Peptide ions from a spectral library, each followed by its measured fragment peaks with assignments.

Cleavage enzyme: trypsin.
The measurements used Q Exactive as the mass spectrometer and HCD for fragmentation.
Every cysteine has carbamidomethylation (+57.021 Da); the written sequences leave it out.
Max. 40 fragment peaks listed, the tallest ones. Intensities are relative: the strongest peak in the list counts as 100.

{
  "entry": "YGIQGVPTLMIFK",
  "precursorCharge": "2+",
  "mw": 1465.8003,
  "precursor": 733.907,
  "mz": [849.490, 136.076, 294.181, 443.232, 221.092, 1005.580, 312.192, 199.108, 538.306, 147.113, 227.102, 129.102, 965.493, 120.081, 556.317, 242.150, 285.156, 407.265, 130.086, 143.118, 310.139, 186.088, 415.238, 171.113, 328.148, 334.176, 299.173, 181.097, 1116.609, 864.444, 651.389, 1094.533, 423.226, 793.411, 797.379, 268.128, 245.131, 231.114, 528.322, 488.217],
  "abundance": [100, 63, 54, 51, 42, 37, 35, 35, 34, 34, 34, 32, 30, 29, 25, 24, 23, 22, 19, 19, 18, 17, 17, 16, 16, 16, 15, 15, 15, 14, 14, 14, 14, 11, 11, 11, 10, 10, 10, 10],
  "assignment": ["y7", "immonium Y", "y2", "int PTLM", "b2", "y9", "int PTL", "int PT", "y4", "y1", "", "y1-H2O", "", "immonium F", "int PTLMI", "int IQ", "int QGV", "y3", "y1-NH3", "int GI-CO", "", "int QG", "", "int GI", "", "b3", "int GIQ", "int PT-H2O", "y10-NH3", "", "y5", "", "", "", "", "", "int LM", "", "", ""]
}
P(correct): 99%

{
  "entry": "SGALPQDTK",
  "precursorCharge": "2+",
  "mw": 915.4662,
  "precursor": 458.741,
  "mz": [588.301, 216.099, 129.103, 145.061, 341.147, 171.077, 248.161, 147.113, 363.188, 462.273, 175.120, 226.119, 341.217, 130.087, 260.198, 570.292, 136.076, 701.383, 442.192, 157.134, 474.221, 491.249, 244.166, 553.264, 441.287, 301.188, 169.098, 143.082, 120.081, 230.150, 294.181, 284.153, 424.181, 158.093, 173.129, 571.285, 473.238, 272.137, 670.331, 198.124],
  "abundance": [100, 72, 68, 65, 38, 33, 29, 23, 22, 17, 17, 16, 13, 12, 11, 10, 10, 9, 9, 9, 8, 7, 7, 7, 7, 6, 6, 6, 6, 5, 5, 5, 5, 5, 5, 5, 5, 5, 4, 4],
  "assignment": ["y5", "b3", "y1-H2O", "b2", "int PQD", "", "y2", "y1", "y3", "", "", "int PQ", "", "y1-NH3", "", "y5-H2O", "", "y6", "int PQDT", "", "y4-NH3", "y4", "", "", "", "", "", "", "", "y2-H2O", "", "", "", "", "", "", "y4-H2O", "", "", "int PQ-CO"]
}
P(correct): 99%

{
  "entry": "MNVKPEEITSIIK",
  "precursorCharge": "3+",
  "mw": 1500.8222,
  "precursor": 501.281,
  "mz": [129.102, 201.124, 1029.580, 147.113, 260.197, 186.124, 130.087, 561.360, 356.146, 120.081, 246.091, 284.161, 460.314, 201.069, 227.103, 173.129, 159.113, 469.229, 141.103, 169.098, 708.324, 752.382, 175.119, 199.108, 238.156, 136.076, 674.445, 302.171, 932.527, 214.119, 579.343, 228.171, 229.119, 639.298, 183.114, 552.264, 690.310, 549.266, 183.149, 803.486],
  "abundance": [100, 43, 40, 29, 26, 24, 23, 21, 20, 19, 16, 15, 14, 13, 12, 11, 11, 10, 10, 9, 9, 9, 9, 8, 8, 8, 8, 7, 6, 6, 6, 6, 6, 6, 6, 6, 5, 5, 5, 5],
  "assignment": ["y1-H2O", "", "y9", "y1", "y2", "", "y1-NH3", "y5", "int PEE", "", "b2", "int ITS-H2O", "y4", "", "", "", "", "int PEEI", "", "", "", "", "", "", "", "", "y6", "int ITS", "y8", "", "y10++", "", "", "", "", "", "", "", "", "y7"]
}
P(correct): 99%

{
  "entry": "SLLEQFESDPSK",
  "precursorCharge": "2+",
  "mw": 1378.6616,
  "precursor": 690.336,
  "mz": [173.128, 331.197, 201.123, 809.366, 1066.468, 243.133, 533.256, 215.139, 120.081, 314.208, 662.297, 1179.551, 147.113, 937.423, 234.145, 920.398, 136.076, 145.097, 129.102, 986.483, 446.224, 313.186, 371.192, 173.093, 1048.452, 915.446, 193.097, 240.097, 230.113, 130.086, 589.223, 914.444, 277.117, 985.479, 799.413, 231.113, 919.419, 258.106, 185.092, 387.164],
  "abundance": [100, 84, 62, 24, 21, 18, 17, 15, 15, 14, 13, 13, 13, 13, 13, 12, 12, 11, 9, 8, 8, 8, 8, 7, 7, 7, 7, 6, 6, 6, 6, 6, 6, 6, 6, 5, 5, 5, 5, 5],
  "assignment": ["a2", "y3", "b2", "y7", "y9", "int LE", "y5", "int LE-CO", "immonium F", "b3", "y6", "y10", "y1", "y8", "y2", "y8-NH3", "", "", "y1-H2O", "", "y4", "y3-H2O", "int LEQ", "", "y9-H2O", "", "", "int EQ-H2O", "int EQ-CO", "y1-NH3", "", "", "int FE", "", "", "", "y8-H2O", "int EQ", "int PS", ""]
}
P(correct): 99%